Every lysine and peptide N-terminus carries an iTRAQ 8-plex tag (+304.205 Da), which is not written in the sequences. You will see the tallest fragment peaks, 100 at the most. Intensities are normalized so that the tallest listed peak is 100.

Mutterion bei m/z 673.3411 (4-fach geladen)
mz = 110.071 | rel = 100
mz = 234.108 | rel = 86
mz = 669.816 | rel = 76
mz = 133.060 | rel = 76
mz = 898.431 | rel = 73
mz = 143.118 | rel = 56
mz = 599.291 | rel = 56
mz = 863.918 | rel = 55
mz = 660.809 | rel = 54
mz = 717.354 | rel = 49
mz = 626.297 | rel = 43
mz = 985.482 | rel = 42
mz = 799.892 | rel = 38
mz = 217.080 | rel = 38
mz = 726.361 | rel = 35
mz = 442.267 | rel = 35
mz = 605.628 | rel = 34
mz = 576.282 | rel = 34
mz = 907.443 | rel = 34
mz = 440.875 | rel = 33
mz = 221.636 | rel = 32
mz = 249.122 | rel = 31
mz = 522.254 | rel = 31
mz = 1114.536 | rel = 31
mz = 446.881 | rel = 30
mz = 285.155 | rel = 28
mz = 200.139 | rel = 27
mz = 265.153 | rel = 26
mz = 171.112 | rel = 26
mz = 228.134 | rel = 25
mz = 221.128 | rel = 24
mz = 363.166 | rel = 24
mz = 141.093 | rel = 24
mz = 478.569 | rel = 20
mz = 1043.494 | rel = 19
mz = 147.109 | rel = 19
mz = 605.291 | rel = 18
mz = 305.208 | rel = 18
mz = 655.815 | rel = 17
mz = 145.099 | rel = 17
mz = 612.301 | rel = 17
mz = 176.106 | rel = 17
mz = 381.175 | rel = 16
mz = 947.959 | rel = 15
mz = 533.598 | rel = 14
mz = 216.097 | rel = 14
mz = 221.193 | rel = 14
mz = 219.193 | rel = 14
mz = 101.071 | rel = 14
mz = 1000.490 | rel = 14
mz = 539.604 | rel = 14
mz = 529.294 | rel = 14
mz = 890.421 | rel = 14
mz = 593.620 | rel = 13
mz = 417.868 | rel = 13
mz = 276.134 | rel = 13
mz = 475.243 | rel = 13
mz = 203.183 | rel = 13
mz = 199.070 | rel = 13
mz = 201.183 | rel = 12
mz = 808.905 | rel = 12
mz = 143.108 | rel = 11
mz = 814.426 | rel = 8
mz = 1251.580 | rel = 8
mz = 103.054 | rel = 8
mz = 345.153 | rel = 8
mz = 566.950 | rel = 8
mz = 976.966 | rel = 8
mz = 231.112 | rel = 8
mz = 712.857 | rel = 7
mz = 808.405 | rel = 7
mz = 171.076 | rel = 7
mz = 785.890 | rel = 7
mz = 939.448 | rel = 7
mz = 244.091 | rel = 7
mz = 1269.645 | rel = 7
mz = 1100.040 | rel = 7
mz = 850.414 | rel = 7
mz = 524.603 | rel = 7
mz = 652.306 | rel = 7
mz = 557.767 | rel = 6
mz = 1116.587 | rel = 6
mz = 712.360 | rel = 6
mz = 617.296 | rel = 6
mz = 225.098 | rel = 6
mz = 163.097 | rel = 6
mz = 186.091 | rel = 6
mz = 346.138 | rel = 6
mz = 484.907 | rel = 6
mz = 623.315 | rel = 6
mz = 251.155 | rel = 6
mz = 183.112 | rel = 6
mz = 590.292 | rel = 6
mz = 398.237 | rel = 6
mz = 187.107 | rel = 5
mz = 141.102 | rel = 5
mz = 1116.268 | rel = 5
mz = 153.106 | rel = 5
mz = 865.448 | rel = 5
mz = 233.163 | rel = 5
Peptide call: HSLGDNDAHSIFQSVGINIFTN
Reliability: firm
Mods: only the fixed ones; Chemical formula: C111[13C]7H180N33[15N]O38; Intensity explained: 73%; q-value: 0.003
Ions assigned:
mz,ion
110.071,imm(H)
234.108,y(2)
669.816,b(10)^2+
133.060,y(1)
898.431,b(14)-H2O^2+
143.118,int LG-CO
863.918,b(13)^2+
660.809,b(10)-H2O^2+
717.354,b(11)-H2O^2+
626.297,b(9)^2+
985.482,b(16)^2+
799.892,b(12)^2+
217.080,y(2)-NH3
726.361,b(11)^2+
442.267,b(1)
605.628,b(14)^3+ isotope
576.282,b(13)^3+
907.443,b(14)^2+
221.636,b(1)^2+
249.122,int FT
522.254,b(7)^2+
1114.536,b(8)
446.881,b(10)^3+
285.155,int GIN
200.139,int IN-CO
265.153,b(2)^2+
171.112,int LG
228.134,int IN
221.128,int FT-CO
363.166,y(3)-H2O
1043.494,b(7)
605.291,b(14)^3+
305.208,whole tag
381.175,y(3)
947.959,b(15)-H2O^2+
533.598,b(12)^3+
216.097,y(2)-H2O
101.071,imm(Q)
529.294,b(2)
417.868,b(9)^3+
276.134,int FQ
814.426,b(5)
1251.580,b(9)
976.966,b(16)-NH3^2+
231.112,int FT-H2O
557.767,b(8)^2+
617.296,b(9)-H2O^2+
225.098,int HS
590.292,y(5)-H2O
398.237,int GINI
187.107,int SV

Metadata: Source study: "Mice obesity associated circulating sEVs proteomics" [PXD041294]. The study asks how obesity changes the protein cargo of circulating small extracellular vesicles (sEVs) and how this affects breast cancer. Plasma sEVs from C57BL/6 mice fed a high fat diet or a matched control diet (4 female and 4 male each) were profiled by iTRAQ 8-plex quantitative proteomics, with all groups pooled into one labelled mixture. Sample details: organism: Mus musculus; strain: C57BL/6; material: circulating small extracellular vesicles from blood; extract: ultracentrifugation-purified small extracellular vesicles, tryptic peptides; diet: control diet and high fat diet samples mixed (iTRAQ). Digestion was done with trypsin. Mass spectrometer: Q Exactive.